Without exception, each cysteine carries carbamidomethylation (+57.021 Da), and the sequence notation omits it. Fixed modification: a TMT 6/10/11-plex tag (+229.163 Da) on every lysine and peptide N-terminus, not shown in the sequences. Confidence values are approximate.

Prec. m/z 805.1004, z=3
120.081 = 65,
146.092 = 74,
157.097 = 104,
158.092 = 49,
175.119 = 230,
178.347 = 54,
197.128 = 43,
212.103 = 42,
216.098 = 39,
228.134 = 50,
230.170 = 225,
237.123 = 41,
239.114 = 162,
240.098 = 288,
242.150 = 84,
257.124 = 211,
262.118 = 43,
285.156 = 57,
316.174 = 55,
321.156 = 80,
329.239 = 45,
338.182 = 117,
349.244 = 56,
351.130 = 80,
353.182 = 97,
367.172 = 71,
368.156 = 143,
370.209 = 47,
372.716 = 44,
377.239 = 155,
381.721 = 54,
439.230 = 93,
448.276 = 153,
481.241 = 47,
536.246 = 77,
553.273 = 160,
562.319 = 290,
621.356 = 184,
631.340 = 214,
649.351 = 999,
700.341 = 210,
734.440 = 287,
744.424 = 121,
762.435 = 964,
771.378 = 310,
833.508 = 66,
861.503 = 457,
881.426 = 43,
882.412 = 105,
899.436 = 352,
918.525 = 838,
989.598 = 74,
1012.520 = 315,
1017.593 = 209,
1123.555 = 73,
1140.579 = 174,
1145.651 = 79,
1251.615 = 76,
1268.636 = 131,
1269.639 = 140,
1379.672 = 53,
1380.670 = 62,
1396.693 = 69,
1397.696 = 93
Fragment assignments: 120.081 immonium F | 157.097 VG internal | 158.092 y1-NH3 | 175.119 y1 | 216.098 NT internal | 228.134 VQ internal | 230.170 tag ion | 242.150 QL internal | 257.124 QQ internal | 262.118 FN internal | 285.156 GVQ internal | 321.156 y2-NH3 | 338.182 y2 | 349.244 a1 | 370.209 QQL internal | 377.239 b1 | 439.230 y3 | 448.276 b2 | 536.246 y4-NH3 | 553.273 y4 | 562.319 b3 | 621.356 a4 | 631.340 b4-H2O | 649.351 b4 | 700.341 y5 | 734.440 a5 | 744.424 b5-H2O | 762.435 b5 | 771.378 y6 | 833.508 a6 | 861.503 b6 | 881.426 y7-H2O | 882.412 y7-NH3 | 899.436 y7 | 918.525 b7 | 989.598 a8 | 1012.520 y8 | 1017.593 b8 | 1123.555 y9-NH3 | 1140.579 y9 | 1145.651 b9 | 1251.615 y10-NH3 | 1268.636 y10 | 1269.639 y10 M+1 | 1379.672 y11-NH3 | 1380.670 y11-NH3 M+1 | 1396.693 y11 | 1397.696 y11 M+1
Plausible peptides:
1. FANSLVGVQQQLQAFNTYR: 99%
Mods: only the fixed ones
Theoretical neutral mass: 2412.2753 Da
Mass error: +1.7 ppm
Intensity explained: 87%
Backbone bonds with an ion: 18 of 18
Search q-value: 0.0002
Measured neutral mass: 2412.279 Da

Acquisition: Species listed for the study: Homo sapiens and Mus musculus. Experimental condition: material: patient-derived xenograft tumor; clinical group: ER-positive breast cancer; fraction: 05. Protein digestion was performed with trypsin. The peptide ions were fragmented by HCD; the mass spectrometer was LTQ Orbitrap.